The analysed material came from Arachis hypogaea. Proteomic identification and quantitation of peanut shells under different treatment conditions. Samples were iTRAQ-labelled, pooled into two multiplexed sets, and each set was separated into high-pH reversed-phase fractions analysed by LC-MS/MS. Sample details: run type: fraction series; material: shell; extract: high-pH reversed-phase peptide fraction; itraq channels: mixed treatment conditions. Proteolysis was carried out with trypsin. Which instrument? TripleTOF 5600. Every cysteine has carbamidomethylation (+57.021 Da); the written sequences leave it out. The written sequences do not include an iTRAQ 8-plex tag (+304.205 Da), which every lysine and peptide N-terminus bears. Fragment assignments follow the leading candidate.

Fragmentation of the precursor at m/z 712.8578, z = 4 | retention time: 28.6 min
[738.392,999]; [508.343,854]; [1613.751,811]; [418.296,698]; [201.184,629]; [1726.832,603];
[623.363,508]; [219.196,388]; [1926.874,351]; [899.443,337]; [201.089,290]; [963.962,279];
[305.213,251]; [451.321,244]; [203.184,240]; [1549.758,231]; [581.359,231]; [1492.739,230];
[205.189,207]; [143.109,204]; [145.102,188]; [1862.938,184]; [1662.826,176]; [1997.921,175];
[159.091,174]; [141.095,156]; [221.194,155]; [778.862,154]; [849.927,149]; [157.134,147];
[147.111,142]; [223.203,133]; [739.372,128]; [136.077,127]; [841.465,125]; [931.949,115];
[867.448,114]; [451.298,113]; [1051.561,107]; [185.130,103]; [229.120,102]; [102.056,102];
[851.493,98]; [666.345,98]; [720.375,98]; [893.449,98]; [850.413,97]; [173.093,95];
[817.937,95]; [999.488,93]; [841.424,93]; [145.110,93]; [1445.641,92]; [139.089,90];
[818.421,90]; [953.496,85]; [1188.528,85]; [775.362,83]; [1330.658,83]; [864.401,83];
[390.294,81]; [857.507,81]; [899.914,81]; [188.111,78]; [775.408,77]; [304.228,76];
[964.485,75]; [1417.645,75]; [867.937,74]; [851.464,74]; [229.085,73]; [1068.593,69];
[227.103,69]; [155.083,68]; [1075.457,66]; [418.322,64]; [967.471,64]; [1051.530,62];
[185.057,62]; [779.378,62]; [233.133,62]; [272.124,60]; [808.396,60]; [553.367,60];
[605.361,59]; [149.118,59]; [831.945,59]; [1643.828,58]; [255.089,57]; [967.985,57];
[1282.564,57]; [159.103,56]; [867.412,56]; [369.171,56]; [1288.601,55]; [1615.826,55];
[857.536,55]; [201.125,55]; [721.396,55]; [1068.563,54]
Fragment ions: y1+ +K at 451.321, y2+ +G at 508.343, y3+ +D at 623.363, y4+ +D at 738.392, y5+ +I at 851.464, y7+ +EA at 1051.561, b1+ +L at 418.296, b2+ +Y at 581.359, b6+ at 1068.593, b10++ at 778.862, b11+ +G at 1613.751, b12+ +L at 1726.832, b13++ +A at 899.443, b14++ +E at 963.962, b15++ +A at 999.488, y3-H2O+ at 605.361, y4-H2O+ at 720.375, b10-CH4SO+ at 1492.739, b11-CH4SO+ at 1549.758, a2+ at 553.367, ID internal at 229.120, AEA internal at 272.124, immonium E at 102.056, immonium Y at 136.077, tag ion at 305.213
Best hit: LYMEARPM[+15.9949]EDGLAEAIDDGK
Match confidence: moderate
Not ruled out: LYM[+15.9949]EARPMEDGLAEAIDDGK - very weak
Neutral mass: 2847.402 Da